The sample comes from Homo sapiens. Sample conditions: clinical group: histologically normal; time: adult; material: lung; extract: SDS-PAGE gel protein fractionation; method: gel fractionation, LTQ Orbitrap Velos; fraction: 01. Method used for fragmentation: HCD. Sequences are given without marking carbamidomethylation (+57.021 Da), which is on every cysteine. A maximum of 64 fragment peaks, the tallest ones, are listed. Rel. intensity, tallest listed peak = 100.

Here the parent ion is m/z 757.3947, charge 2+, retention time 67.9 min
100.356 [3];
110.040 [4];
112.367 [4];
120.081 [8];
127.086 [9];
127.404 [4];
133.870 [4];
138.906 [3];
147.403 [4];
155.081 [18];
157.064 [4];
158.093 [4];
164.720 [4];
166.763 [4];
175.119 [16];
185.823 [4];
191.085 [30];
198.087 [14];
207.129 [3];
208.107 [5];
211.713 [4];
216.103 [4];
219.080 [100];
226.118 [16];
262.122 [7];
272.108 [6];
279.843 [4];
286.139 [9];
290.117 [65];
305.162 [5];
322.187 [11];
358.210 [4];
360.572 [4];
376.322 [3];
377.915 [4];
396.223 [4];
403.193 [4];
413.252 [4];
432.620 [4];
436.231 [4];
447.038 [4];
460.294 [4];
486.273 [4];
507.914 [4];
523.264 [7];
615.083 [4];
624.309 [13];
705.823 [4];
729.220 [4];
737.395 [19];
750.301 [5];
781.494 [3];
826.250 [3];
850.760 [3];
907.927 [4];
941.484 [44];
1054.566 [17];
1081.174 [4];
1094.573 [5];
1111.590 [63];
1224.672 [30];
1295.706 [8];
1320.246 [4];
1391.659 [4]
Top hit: M(+15.99)AALGLGFLTSNFR, 99%
Elemental formula: C68H108N18O19S
Intensity explained: 73%
Organism: Homo sapiens
Order not shown by the fragments: M1-A2, G7-F8
Ions assigned:
immonium F	120.081
b2-CH4SO	155.081
y1-NH3	158.093
y1	175.119
a2	191.085
b2	219.080
b3-CH4SO	226.118
a3	262.122
b3-H2O	272.108
b3	290.117
y2-NH3	305.162
y2	322.187
b5-CH4SO	396.223
y3	436.231
y4	523.264
y5	624.309
y6	737.395
y8	941.484
y9	1054.566
y10	1111.590
y11	1224.672
y12	1295.706